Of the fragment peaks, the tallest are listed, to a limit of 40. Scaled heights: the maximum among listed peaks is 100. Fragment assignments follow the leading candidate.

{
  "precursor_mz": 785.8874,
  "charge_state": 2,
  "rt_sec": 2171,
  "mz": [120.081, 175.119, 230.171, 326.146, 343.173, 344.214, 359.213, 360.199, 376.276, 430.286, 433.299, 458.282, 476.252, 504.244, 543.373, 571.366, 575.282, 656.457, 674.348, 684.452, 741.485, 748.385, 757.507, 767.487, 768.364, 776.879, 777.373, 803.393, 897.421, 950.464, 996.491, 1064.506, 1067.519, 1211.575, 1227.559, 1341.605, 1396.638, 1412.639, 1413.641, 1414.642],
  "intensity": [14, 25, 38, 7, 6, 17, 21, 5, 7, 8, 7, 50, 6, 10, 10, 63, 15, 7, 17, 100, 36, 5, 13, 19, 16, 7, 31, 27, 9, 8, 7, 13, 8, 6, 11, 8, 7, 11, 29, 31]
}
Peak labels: 120.081 immonium F | 175.119 y(1) | 230.171 whole tag | 343.173 y(3)-NH3 | 344.214 b(1) | 360.199 y(3) | 476.252 a(2) | 504.244 b(2) | 575.282 b(3) | 674.348 b(4) | 776.879 parent-H2O(2+) | 777.373 parent-NH3(2+) | 803.393 b(5) | 897.421 y(7) | 950.464 b(6) | 996.491 y(8) | 1064.506 b(7) | 1067.519 y(9) | 1211.575 b(8) | 1227.559 y(10)
Top candidate: (+229.16)-NC(+57.02)AVEFNFGQR
P(correct): 99%
Modifications: a TMT 6/10/11-plex tag on the N-terminus and carbamidomethylation on C2 | Chemical formula: C65[13C]4H104N19[15N]O20S | Mass error: +2.6 ppm | Backbone bonds with an ion: 9 of 10 | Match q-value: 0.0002 | Observed mass: 1569.760 Da | Order taken from the database: G9-Q10

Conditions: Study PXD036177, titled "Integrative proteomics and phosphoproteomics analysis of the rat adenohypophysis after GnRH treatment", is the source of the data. The sample originates from Rattus norvegicus. Recorded for this sample: material: adenohypophysis; multiplexed conditions: negative control and GnRH (gonadorelin) treated. Proteins were subjected to digestion with trypsin. The spectra come from Q Exactive HF, and fragmentation was by HCD.